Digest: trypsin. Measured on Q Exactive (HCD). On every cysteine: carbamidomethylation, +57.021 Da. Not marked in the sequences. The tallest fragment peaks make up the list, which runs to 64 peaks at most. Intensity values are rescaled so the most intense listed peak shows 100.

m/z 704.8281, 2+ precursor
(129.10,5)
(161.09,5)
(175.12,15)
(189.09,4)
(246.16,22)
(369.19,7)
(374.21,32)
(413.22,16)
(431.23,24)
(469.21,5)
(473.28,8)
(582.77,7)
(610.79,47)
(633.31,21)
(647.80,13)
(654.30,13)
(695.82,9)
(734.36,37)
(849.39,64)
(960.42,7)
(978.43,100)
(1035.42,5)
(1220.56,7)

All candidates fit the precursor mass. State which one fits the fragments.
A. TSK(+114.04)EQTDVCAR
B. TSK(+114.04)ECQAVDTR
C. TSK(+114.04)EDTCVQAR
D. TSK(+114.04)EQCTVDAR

Chosen: C (TSK(+114.04)EDTCVQAR). Matches (b and y ions) = 9 for A, 8 for B, 13 for C and 9 for D.

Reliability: confident, 99%
Marked peaks: a2+ at 161.09; y1+ at 175.12; b2+ at 189.09; y2+ at 246.16; y3+ at 374.21; b3-H2O+ at 413.22; b3+ at 431.23; y4+ at 473.28; y9++ at 610.79; y5+ at 633.31; y10++ at 654.30; p-H2O++ at 695.82; y6+ at 734.36; y7+ at 849.39; y8-H2O+ at 960.42; y8+ at 978.43; y9+ at 1220.56